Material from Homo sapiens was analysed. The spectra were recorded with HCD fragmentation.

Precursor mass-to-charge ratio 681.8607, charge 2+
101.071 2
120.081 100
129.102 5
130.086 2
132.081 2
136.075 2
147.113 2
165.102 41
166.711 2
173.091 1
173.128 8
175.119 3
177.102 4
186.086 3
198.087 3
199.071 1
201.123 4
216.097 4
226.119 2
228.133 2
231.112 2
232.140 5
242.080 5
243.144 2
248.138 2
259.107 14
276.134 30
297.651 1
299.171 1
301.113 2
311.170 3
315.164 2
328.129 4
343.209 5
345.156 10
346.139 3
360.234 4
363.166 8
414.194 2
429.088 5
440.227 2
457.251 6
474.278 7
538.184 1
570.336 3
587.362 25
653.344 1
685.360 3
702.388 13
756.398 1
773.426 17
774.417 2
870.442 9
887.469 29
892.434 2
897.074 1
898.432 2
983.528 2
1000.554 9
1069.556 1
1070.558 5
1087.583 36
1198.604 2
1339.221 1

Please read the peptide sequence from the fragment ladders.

With m/z 681.8607 and charge 2+, the precursor has a neutral mass of 1361.707 Da.

From a start of water plus a proton (19.018), the y ions read from the C-terminal end:
y2 232.140: +213.122 = possibly G + R, or N + V (order not shown)
y3 360.234: +128.094 = K
y4 474.278: +114.044 = N
y5 587.362: +113.084 = L/I
y6 702.388: +115.026 = D
y7 773.426: +71.038 = A
y8 887.469: +114.043 = N
y9 1000.554: +113.085 = L/I
y10 1087.583: +87.029 = S
Subtract the last y ion from the whole peptide (MH+): 275.13 = possibly F + Q, or K + M(+15.99) (order not shown)

b series, N-terminal residue first, counted from a proton (1.007):
b2 276.134: +275.127 = possibly F + Q, or K + M(+15.99) (order not shown)
b3 363.166: +87.032 = S

What the steps support is [gap 275.127]SLNADLNK[gap 213.122]; they leave the rest open. Any L could be I.

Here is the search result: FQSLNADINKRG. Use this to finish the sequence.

275.127 = FQ (calculated 275.127)
213.122 = RG (calculated 213.123)
Its calculated mass is 1361.705 Da, and the precursor gives 1361.707.

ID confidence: very strong, 99%
Labelled peaks:
immonium Q 101.071
immonium F 120.081
SL-CO internal 173.128
NA internal 186.086
QS-H2O internal 198.087
SL internal 201.123
QS internal 216.097
LN internal 228.133
y2 232.140
NK internal 243.144
a2 248.138
b2-NH3 259.107
b2 276.134
LNA internal 299.171
NAD internal 301.113
SLN internal 315.164
y3-NH3 343.209
b3-H2O 345.156
b3-NH3 346.139
y3 360.234
b3 363.166
y4-NH3 457.251
y4 474.278
y5-NH3 570.336
y5 587.362
y6-NH3 685.360
y6 702.388
y7-NH3 756.398
y7 773.426
y8-NH3 870.442
y8 887.469
y9-NH3 983.528
y9 1000.554
y10-NH3 1070.558
y10 1087.583